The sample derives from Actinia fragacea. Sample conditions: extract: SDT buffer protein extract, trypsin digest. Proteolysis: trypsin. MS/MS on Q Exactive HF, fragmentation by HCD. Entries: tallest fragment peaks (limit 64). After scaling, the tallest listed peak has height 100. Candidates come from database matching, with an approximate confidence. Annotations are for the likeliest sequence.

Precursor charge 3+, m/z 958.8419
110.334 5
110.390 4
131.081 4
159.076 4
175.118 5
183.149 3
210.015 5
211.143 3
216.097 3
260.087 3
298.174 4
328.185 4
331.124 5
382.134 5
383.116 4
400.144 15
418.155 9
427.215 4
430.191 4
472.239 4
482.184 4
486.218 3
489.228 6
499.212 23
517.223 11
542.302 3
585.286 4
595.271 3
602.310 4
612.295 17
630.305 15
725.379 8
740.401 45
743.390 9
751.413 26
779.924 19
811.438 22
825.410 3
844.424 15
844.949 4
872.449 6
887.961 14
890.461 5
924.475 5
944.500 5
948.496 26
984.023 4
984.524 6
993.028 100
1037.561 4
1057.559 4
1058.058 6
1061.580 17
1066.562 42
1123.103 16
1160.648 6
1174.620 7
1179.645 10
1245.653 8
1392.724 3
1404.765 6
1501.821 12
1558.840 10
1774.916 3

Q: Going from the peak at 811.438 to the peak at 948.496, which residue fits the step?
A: A residue mass of 137.059, that of histidine (H), matches the observed gap of 137.058.

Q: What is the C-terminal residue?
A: It is arginine (R).

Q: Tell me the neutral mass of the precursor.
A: 2873.504 Da, where the mass equals 3 times (m/z − 1.00728).

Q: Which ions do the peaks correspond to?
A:
175.118 y(1)+
542.302 y(5)+
740.401 y(7)+
811.438 y(8)+
948.496 y(9)+
1061.580 y(10)+
1160.648 y(11)+
1404.765 y(13)+
1501.821 y(14)+
751.413 y(14)++
1558.840 y(15)+
779.924 y(15)++
1774.916 y(17)+
887.961 y(17)++
944.500 y(18)++
993.028 y(19)++
1066.562 y(20)++
1123.103 y(21)++
1179.645 y(22)++
159.076 b(2)+
216.097 b(3)+
418.155 b(5)+
517.223 b(6)+
630.305 b(7)+
743.390 b(8)+
890.461 b(9)+
984.023 y(19)-H2O++
984.524 y(19)-NH3++
1057.559 y(20)-H2O++
1058.058 y(20)-NH3++
400.144 b(5)-H2O+
499.212 b(6)-H2O+
612.295 b(7)-H2O+
725.379 b(8)-H2O+
872.449 b(9)-H2O+
131.081 a(2)+
489.228 a(6)+
602.310 a(7)+
183.149 int PL-CO
211.143 int PL
260.087 int GSD
298.174 int PLS
328.185 int DVL
331.124 int AGSD
427.215 int PLSE

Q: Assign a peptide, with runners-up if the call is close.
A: SAGSDVLLFPLSEGPPFVIHAPTGPVNR (0.98)

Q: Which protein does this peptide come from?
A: Aminopeptidase W07G4.4 (LOC116302420, A0A6P8IMG4, Actinia tenebrosa), residues 55 to 82.

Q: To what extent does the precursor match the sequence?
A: Expected m/z 958.8431; deviation -1.3 ppm.

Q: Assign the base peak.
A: m/z: 993.028 | Ion: y(19)++ | Description: the last 19 residues (PLSEGPPFVIHAPTGPVNR), charge 2+